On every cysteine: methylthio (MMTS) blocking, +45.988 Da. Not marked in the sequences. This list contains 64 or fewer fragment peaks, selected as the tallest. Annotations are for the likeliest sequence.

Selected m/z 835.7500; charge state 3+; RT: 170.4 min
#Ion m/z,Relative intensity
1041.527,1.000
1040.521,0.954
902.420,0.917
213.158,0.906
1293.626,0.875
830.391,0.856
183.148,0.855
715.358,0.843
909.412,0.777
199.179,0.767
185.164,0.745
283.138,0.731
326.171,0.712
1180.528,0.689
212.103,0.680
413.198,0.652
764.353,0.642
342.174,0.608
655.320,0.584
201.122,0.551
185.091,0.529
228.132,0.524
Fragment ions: y7 909.412; y10 +GDV 1180.528; y11 +L 1293.626; b2 +LN 228.132; b3 +N 342.174
Suggested sequence: LNNLTGDVSNAILGDVFSMYFSK [60%]; another sequence or form [40%]
Precursor neutral mass: 2504.228 Da

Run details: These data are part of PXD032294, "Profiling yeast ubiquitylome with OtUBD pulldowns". Organism: Saccharomyces cerevisiae. Peptides were generated by digestion with trypsin. Spectrometer: Q Exactive.